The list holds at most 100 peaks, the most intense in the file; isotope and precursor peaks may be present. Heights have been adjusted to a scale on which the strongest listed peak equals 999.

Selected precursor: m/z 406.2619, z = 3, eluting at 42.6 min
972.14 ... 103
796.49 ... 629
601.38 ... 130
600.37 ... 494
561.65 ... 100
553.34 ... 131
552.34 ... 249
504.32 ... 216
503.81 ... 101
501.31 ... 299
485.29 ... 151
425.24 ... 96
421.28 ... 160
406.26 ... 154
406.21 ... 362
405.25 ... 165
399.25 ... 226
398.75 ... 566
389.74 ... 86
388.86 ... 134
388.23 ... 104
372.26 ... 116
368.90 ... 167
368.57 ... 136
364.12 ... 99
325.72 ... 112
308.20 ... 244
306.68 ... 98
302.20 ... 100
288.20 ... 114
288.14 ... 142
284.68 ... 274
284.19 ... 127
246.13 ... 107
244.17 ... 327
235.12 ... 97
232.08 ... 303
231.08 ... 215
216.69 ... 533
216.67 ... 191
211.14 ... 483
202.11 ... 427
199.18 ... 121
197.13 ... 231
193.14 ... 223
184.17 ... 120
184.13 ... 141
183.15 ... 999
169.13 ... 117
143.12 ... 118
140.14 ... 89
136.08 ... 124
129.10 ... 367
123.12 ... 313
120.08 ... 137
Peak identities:
244.17 → y_2
372.26 → y_3
501.31 → y_4
600.37 → y_5
796.49 → y_7
398.75 → y_7^2
552.34 → y_10^2
368.57 → y_10^3
211.14 → b_2
308.20 → b_3
421.28 → b_4
129.10 → y_1-H2O
389.74 → y_7-H2O^2
183.15 → a_2
406.26 → p^3
169.13 → PV-CO internal
197.13 → PV internal
405.25 → PPLP internal
425.24 → PVVE internal
504.32 → PPLPV internal
553.34 → PVVEK internal
368.90 → y_10^3 13C
399.25 → y_7^2 13C
601.38 → y_5 13C
Putative peptide: LPPLPVVEKPK
Match confidence: 99%
Mass error: +3.9 ppm
Explained intensity: 56%
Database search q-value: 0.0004
Species: Homo sapiens
Residues whose order the peaks leave open: P5-V6, P10-K11

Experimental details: Species sampled: Homo sapiens. Digestion of the proteins employed trypsin. Fragment spectra were generated by HCD and measured on Q Exactive.